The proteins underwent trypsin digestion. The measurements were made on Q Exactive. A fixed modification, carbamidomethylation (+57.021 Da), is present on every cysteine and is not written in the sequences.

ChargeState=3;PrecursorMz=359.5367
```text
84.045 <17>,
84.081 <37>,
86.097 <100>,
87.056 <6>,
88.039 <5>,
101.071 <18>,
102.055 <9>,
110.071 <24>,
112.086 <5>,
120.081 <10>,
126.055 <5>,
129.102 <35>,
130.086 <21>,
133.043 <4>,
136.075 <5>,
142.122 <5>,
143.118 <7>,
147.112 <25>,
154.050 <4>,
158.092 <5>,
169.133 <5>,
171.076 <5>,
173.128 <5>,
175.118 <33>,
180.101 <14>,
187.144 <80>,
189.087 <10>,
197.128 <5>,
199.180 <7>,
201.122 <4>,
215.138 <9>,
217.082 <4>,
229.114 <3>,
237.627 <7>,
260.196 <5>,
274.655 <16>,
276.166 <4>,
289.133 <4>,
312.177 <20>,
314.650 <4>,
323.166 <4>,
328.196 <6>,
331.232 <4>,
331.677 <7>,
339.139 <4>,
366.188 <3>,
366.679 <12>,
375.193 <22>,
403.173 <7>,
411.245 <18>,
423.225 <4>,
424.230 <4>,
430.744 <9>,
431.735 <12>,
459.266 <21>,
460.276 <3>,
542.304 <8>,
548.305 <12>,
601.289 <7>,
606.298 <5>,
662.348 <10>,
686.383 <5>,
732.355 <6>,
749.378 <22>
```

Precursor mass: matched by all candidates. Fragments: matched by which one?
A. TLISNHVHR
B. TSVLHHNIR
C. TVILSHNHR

A
A count of matched b and y ions gives 11 for A, 2 for B and 3 for C.

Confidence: almost certain, 99%
Annotated peaks: 175.12 -> y1, 312.18 -> y2, 411.25 -> y3, 548.31 -> y4, 274.66 -> y4(2+), 662.35 -> y5, 331.68 -> y5(2+), 749.38 -> y6, 375.19 -> y6(2+), 431.74 -> y7(2+), 215.14 -> b2, 158.09 -> y1-17, 323.17 -> y5-17(2+), 732.36 -> y6-17, 366.19 -> y6-18(2+), 366.68 -> y6-17(2+), 423.23 -> y7-17(2+), 197.13 -> b2-18, 187.14 -> a2, 173.13 -> internal IS-28, 201.12 -> internal IS, 339.14 -> internal SNH, 86.10 -> immonium L/I, 87.06 -> immonium N, 110.07 -> immonium H, 112.09 -> immonium R-17